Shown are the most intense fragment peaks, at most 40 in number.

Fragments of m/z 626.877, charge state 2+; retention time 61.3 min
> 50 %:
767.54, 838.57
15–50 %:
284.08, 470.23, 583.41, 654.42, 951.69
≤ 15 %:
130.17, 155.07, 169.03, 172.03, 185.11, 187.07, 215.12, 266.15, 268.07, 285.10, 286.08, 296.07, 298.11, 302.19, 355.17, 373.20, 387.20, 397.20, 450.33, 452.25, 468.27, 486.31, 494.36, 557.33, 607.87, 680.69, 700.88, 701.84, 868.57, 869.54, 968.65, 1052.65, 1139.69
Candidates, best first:
* LSTIALALGVER[Label:13C(6)15N(4)], 0.99
PTMs: a heavy SILAC label on R12
Monoisotopic mass: 1251.7426 Da
Explained intensity: 71%
Backbone bonds with an ion: 9 of 11
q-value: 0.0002
Residues whose order the peaks leave open: G9-E11
Identified fragments:
185.11 y1
470.23 y4
583.41 y5
654.42 y6
767.54 y7
838.57 y8
951.69 y9
1052.65 y10
1139.69 y11
302.19 b3
486.31 b5
452.25 y4-18
284.08 b3-18
397.20 b4-18
468.27 b5-18
387.20 a4

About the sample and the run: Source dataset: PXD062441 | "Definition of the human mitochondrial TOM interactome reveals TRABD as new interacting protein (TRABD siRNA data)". The sample derives from Homo sapiens. The sample: strain: HEK293 Flp-In T-REx; material: whole cell lysate; medium: SILAC DMEM high glucose with 10% dialyzed FBS; time: 72 h after siRNA transfection; silac mix: TRABD siRNA versus non-targeting siRNA. Cleavage enzyme: trypsin. The instrument was Orbitrap Ascend, and the fragmentation method was HCD. Fragment m/z values are accurate only to about 0.5.